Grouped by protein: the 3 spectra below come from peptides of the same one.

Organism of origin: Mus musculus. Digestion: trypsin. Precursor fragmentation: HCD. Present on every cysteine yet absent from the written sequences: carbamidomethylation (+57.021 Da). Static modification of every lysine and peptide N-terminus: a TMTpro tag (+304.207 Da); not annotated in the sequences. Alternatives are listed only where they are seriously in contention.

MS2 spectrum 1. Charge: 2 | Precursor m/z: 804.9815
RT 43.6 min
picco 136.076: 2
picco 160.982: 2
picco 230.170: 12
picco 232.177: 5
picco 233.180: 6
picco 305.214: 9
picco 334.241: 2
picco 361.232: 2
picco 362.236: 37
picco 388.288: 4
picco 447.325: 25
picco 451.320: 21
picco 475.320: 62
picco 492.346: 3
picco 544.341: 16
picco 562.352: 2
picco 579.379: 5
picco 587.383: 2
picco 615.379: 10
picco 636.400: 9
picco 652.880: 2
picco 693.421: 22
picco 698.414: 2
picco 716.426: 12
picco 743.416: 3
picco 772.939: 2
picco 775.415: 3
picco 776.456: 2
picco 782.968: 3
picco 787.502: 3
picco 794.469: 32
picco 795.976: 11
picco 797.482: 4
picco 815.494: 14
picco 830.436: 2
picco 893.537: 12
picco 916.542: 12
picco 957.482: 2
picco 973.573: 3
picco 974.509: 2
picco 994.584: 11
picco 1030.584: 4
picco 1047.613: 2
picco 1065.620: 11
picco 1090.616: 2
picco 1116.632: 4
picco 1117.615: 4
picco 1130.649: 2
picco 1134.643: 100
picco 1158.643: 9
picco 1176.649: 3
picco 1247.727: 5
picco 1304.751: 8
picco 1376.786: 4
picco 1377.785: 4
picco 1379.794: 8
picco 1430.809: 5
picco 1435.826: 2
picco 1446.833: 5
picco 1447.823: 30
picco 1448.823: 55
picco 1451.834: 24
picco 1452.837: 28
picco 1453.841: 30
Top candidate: GLS[Dehydrated]ATVTGGQK
Reliability: 90%
Ions assigned:
305.214	tag ion
334.241	a1
362.236	b1
447.325	a2
451.320	y1
475.320	b2
544.341	b3
562.352	y2-NH3
579.379	y2
587.383	a4
615.379	b4
636.400	y3
693.421	y4
698.414	b5-H2O
716.426	b5
776.456	y5-H2O
787.502	a6
794.469	y5
795.976	precursor-H2O++
797.482	b6-H2O
815.494	b6
893.537	y6
916.542	b7
994.584	y7
1030.584	b9
1047.613	y8-H2O
1065.620	y8
1116.632	y9-H2O
1117.615	y9-NH3
1130.649	a10
1134.643	y9
1158.643	b10
1247.727	y10

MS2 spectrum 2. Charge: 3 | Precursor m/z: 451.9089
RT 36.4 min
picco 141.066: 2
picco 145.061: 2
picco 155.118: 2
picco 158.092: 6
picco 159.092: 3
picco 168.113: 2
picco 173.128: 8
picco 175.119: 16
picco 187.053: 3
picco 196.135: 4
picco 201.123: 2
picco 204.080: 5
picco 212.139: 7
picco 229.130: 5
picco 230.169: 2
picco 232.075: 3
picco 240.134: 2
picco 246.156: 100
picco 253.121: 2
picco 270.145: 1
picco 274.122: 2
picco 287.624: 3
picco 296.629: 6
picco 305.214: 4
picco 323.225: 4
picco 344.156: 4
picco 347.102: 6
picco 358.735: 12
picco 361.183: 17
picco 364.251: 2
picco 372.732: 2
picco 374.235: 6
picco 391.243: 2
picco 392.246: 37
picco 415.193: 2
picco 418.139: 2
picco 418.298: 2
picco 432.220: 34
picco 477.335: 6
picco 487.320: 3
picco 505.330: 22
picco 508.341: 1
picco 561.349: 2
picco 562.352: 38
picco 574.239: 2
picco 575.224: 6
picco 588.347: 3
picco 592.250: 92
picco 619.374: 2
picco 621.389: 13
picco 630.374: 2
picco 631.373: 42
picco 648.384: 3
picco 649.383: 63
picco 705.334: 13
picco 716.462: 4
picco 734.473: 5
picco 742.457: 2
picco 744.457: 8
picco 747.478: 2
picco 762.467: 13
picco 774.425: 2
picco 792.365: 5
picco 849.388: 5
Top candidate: SIGSLCADAR
Reliability: 99%
Ions assigned:
145.061	int GS
158.092	y1-NH3
173.128	int SL-CO
175.119	y1
201.123	int SL
204.080	int CA-CO
229.130	y2-NH3
232.075	int CA
246.156	y2
274.122	int LC
287.624	y5-H2O++
296.629	y5++
305.214	tag ion
344.156	y3-NH3
347.102	int CAD
361.183	y3
364.251	a1
392.246	b1
415.193	y4-NH3
418.139	int CADA
432.220	y4
477.335	a2
487.320	b2-H2O
505.330	b2
562.352	b3
574.239	y5-H2O
575.224	y5-NH3
592.250	y5
621.389	a4
631.373	b4-H2O
649.383	b4
705.334	y6
734.473	a5
744.457	b5-H2O
762.467	b5
792.365	y7
849.388	y8

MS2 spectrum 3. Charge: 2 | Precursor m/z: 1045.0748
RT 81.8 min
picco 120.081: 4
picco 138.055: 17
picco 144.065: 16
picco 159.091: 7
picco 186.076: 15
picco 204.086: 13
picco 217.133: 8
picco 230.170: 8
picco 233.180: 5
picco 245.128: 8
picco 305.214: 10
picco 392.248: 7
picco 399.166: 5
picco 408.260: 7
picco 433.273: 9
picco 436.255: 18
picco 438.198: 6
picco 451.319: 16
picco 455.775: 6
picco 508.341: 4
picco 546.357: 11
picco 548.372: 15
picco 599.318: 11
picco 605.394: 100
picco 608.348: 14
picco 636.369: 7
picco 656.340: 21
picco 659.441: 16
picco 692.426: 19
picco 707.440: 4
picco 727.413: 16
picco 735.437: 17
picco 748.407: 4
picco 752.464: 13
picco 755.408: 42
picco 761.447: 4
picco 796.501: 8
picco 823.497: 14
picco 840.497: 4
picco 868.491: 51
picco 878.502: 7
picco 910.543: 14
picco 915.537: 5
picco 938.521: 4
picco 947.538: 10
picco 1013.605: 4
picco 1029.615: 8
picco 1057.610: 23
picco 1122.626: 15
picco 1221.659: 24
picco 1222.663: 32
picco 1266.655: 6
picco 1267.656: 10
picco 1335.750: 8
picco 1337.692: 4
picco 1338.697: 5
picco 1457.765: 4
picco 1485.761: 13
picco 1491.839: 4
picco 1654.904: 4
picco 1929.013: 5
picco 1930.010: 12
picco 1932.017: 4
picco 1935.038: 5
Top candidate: MYGVLPWN[Deamidated]AFPGK
Reliability: 99%
Ions assigned:
120.081	Imm-F
159.091	Imm-W
217.133	int FP-CO
245.128	int FP
305.214	tag ion
399.166	int PWN[Deamidated]
408.260	a1
436.255	b1
451.319	y1
508.341	y2
599.318	b2
605.394	y3
656.340	b3
727.413	a4
735.437	y4-NH3
752.464	y4
755.408	b4
823.497	y5
840.497	a5
868.491	b5
938.521	y6
947.538	b6-H2O
1221.659	y8
1222.663	y8 isotope
1266.655	b8
1337.692	b9
1338.697	b9 isotope

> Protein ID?
Myelin proteolipid protein (Plp1, P60202).

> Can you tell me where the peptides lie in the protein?
GLSATVTGGQK (112-122), SIGSLCADAR (196-205), MYGVLPWNAFPGK (206-218).

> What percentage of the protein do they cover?
Sequence coverage: 34/277 residues, 12%.